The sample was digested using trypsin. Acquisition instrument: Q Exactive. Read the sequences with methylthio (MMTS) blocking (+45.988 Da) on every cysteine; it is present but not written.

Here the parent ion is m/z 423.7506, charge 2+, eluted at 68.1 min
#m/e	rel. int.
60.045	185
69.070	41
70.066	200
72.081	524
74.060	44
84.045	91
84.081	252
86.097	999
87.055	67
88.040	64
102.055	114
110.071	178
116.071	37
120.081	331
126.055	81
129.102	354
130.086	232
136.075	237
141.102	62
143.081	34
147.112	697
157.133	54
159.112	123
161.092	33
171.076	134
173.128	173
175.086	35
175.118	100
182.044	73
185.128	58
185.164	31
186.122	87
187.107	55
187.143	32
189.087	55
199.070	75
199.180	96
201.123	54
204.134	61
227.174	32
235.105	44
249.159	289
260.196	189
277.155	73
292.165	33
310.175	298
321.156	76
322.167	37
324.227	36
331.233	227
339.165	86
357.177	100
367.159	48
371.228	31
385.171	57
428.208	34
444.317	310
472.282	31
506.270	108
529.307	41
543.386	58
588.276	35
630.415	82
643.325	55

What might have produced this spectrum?
ESSVLALK (99%)

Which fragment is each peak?
Imm-L/I (86.097), y1+ (147.112), Imm-V (72.081), y1-H2O+ (129.102), y4+ (444.317), Imm-K-NH3 (84.081), y1-NH3+ (130.086), y3+ (331.233), y2+ (260.196), Imm-S (60.045), internal-SV-CO (159.112), a1+ (102.055), Imm-E-H2O (84.045), y6+ (630.415), b2-H2O+ (199.070), internal-LA (185.128), y5+ (543.386), b4-H2O+ (385.171), internal-SV (187.107), a2+ (189.087), internal-LA-CO (157.133), internal-SVLA (371.228)

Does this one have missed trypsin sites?
The peptide contains none.

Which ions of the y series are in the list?
y1, y2, y3, y4, y5 and y6.

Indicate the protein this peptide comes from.
Ribosome biogenesis ATPase RIX7 (RIX7, Q07844), residues 750 to 757.